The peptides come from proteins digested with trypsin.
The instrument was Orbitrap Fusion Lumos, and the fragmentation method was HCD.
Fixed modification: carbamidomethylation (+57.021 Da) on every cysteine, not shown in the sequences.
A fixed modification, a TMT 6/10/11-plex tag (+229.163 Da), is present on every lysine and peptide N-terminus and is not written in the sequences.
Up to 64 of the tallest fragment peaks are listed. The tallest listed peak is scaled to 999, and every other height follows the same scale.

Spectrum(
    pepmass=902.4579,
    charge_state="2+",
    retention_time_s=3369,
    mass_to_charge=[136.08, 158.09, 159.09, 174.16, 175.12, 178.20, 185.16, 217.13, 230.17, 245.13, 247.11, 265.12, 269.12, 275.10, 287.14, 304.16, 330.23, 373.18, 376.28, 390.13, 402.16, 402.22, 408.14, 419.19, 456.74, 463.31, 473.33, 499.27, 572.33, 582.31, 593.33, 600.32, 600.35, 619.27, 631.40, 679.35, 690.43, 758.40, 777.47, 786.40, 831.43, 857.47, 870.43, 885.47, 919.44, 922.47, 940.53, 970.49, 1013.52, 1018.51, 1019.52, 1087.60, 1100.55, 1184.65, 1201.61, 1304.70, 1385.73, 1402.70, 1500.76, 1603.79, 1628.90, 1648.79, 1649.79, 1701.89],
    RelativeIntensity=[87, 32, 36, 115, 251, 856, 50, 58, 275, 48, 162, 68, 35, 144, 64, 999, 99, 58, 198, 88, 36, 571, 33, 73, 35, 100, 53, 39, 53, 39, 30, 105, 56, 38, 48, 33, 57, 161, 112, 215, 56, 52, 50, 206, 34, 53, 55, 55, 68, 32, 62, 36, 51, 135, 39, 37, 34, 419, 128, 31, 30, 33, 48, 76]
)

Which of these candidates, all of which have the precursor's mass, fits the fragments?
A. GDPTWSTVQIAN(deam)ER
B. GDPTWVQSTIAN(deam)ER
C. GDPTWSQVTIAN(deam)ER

Candidate B. Ion types: b and y; matched: 12 for A, 16 for B and 13 for C.

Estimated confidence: almost certain, 99%
Peak labels: 158.09 = y1-NH3 | 159.09 = W immonium | 175.12 = y1 | 230.17 = whole tag | 287.14 = y2-NH3 | 304.16 = y2 | 402.16 = y3-NH3 | 402.22 = b2 | 419.19 = y3 | 499.27 = b3 | 572.33 = a4 | 582.31 = b4-H2O | 600.32 = b4 | 758.40 = a5 | 786.40 = b5 | 857.47 = a6 | 885.47 = b6 | 919.44 = y8 | 1013.52 = b7 | 1018.51 = y9 | 1100.55 = b8 | 1201.61 = b9 | 1385.73 = b11 | 1402.70 = y12 | 1500.76 = b12